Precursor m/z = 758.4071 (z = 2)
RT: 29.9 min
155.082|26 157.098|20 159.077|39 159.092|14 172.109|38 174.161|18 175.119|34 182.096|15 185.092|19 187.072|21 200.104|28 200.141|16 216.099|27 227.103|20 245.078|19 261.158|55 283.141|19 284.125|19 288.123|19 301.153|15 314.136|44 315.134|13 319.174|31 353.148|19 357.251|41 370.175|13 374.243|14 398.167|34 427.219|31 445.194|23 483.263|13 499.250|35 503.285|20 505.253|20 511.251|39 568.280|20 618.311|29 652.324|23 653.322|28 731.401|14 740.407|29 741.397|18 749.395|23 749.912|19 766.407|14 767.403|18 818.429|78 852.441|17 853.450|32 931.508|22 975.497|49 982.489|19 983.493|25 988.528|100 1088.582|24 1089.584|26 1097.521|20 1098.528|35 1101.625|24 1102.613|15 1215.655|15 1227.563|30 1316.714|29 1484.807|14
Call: QATNLGISIDEINK
Match probability: 99%
Molecular formula: C64H110N18O24 | Theoretical neutral mass: 1514.7940 Da | Precursor mass error: +3.7 ppm | Share of listed intensity explained: 40% | Bond coverage: 11 of 13 | Measured neutral mass: 1514.800 Da | Specificity: one end was not made by the enzyme | Stretches of unproven order: Q1-A2, N13-K14
Annotated peaks: 172.109 = a2; 200.104 = b2; 261.158 = y2; 283.141 = b3-18; 284.125 = b3-17; 301.153 = b3; 374.243 = y3; 398.167 = b4-17; 445.194 = int. SIDE; 503.285 = y4; 511.251 = b5-17; 568.280 = b6-17; 618.311 = y5; 731.401 = y6; 749.395 = p-18^2; 767.403 = b8-18; 818.429 = y7; 931.508 = y8; 988.528 = y9; 1101.625 = y10; 1215.655 = y11; 1316.714 = y12

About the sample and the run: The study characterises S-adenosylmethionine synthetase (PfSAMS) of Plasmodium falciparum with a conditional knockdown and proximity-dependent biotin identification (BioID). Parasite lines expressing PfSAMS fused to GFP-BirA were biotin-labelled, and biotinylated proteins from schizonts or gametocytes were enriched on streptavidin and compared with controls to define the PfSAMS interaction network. The sample: organism: Plasmodium falciparum; strain: NF54; extract: streptavidin pull-down of biotinylated proteins; method: nanoLC-MS/MS Orbitrap Exploris 480 DDA positive mode. Digestion protease: trypsin. The data were collected using HCD fragmentation.